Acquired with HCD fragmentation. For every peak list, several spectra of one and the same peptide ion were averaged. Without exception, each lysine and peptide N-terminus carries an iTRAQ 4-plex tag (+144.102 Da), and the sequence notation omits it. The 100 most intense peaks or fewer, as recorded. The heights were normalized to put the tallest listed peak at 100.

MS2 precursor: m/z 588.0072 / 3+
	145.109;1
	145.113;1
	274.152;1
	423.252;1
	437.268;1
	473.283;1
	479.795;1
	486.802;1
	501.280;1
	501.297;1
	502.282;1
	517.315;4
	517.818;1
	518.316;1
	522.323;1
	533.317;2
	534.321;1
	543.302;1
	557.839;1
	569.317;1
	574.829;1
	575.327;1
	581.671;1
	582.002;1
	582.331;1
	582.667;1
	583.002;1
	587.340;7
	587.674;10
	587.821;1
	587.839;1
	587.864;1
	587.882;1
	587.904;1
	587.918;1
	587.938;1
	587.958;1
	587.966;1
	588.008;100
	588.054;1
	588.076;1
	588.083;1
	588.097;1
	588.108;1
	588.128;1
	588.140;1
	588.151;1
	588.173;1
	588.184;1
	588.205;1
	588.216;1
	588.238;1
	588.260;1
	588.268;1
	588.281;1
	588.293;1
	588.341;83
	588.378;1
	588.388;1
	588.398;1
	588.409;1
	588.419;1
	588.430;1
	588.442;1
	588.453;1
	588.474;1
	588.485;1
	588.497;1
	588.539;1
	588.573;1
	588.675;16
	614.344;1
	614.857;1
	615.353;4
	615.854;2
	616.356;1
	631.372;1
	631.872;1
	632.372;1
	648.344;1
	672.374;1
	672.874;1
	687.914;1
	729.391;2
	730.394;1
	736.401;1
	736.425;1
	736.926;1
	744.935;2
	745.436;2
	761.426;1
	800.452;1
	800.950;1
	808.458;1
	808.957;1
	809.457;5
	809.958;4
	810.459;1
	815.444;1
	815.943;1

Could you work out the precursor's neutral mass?
M = (m/z − 1.00728) × 3 = 1761.000 Da.

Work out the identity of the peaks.
y3 +NQK (533.32) | y4 +D (648.34) | y5 +L (761.43) | y6++ +K (517.32) | y7++ +D (574.83) | y8++ +I (631.37) | y9++ +I (687.91) | y10++ +N (744.94) | b1 +E (274.15) | b3 +NI (501.28) | b5 +ID (729.39) | b6++ +K (501.30) | b7++ +L (557.84) | b8++ +D (615.35) | b9++ +N (672.37) | b10++ +Q (736.40) | y10-NH3++ (736.43) | a3 (473.28) | p-H2O+++ (582.00) | p+++ (588.01) | tag ion (145.11) | b3 isotope (502.28) | y6++ isotope (517.82) | y6++ 2nd isotope (518.32) | y3 isotope (534.32) | y7++ isotope (575.33) | p-H2O+++ isotope (582.33) | p-H2O+++ 2nd isotope (582.67) | p-H2O+++ 3rd isotope (583.00) | b8++ isotope (615.85) | b8++ 2nd isotope (616.36) | y8++ isotope (631.87) | y8++ 2nd isotope (632.37) | b9++ isotope (672.87) | b5 isotope (730.39) | y10-NH3++ isotope (736.93) | y10++ isotope (745.44)

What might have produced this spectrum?
ENIIDKLDNQK, 0.99